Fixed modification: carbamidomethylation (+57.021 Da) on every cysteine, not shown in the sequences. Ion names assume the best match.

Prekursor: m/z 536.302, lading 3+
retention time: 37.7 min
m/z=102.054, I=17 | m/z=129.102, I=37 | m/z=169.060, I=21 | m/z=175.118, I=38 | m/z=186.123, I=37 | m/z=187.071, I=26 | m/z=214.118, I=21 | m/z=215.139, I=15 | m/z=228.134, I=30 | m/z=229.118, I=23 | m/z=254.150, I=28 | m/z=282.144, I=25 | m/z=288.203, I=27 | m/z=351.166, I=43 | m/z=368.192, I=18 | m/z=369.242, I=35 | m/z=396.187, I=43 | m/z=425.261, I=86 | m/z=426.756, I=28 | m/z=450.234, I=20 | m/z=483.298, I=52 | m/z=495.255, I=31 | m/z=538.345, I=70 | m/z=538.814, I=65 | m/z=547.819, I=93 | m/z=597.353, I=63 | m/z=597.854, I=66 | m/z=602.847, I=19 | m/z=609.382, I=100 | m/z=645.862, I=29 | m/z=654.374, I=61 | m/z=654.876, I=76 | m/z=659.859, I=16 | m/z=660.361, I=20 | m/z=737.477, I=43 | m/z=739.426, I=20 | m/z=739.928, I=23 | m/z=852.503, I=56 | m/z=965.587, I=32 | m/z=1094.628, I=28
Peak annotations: 175.12 is y1 +R; 288.20 is y2 +L; 425.26 is y3 +H; 538.35 is y4 +I; 609.38 is y5 +A; 737.48 is y6 +K; 369.24 is y6^2; 852.50 is y7 +D; 426.76 is y7^2; 965.59 is y8 +L; 483.30 is y8^2; 1094.63 is y9 +E; 547.82 is y9^2; 597.35 is y10^2 +V; 654.37 is y11^2 +N; 739.43 is y13^2 +GL; 187.07 is b2 +EG; 538.81 is y9-H2O^2; 645.86 is y11-NH3^2; 169.06 is b2-H2O; 282.14 is b3-H2O; 396.19 is b4-H2O; 495.26 is b5-H2O; 102.05 is a1; 186.12 is int NV-CO; 214.12 is int NV; 228.13 is int LN; 229.12 is int VE; 597.85 is y10^2 13C; 654.88 is y11^2 13C; 739.93 is y13^2 13C
Rank 1: EGLNVELDKAIHLR, probability 99%
Calculated monoisotopic mass: 1605.8839 Da; Cleavages seen: 13 of 13; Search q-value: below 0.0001; From protein: succinate dehydrogenase (sdhA, A0A0S3UKA6); Residues: 568-581; Species: Prevotella intermedia; Order not shown by the fragments: none

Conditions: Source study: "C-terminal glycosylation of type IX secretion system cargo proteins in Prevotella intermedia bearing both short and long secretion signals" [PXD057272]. The sample was obtained from Prevotella intermedia ATCC 25611 = DSM 20706. Recorded for this sample: strain: ATCC 25611; medium: brain-heart infusion and tryptic soy broth with hemin, vitamin K and cysteine; time: 24 h growth. Peptides were generated by digestion with trypsin. The instrument used was Orbitrap Fusion Lumos.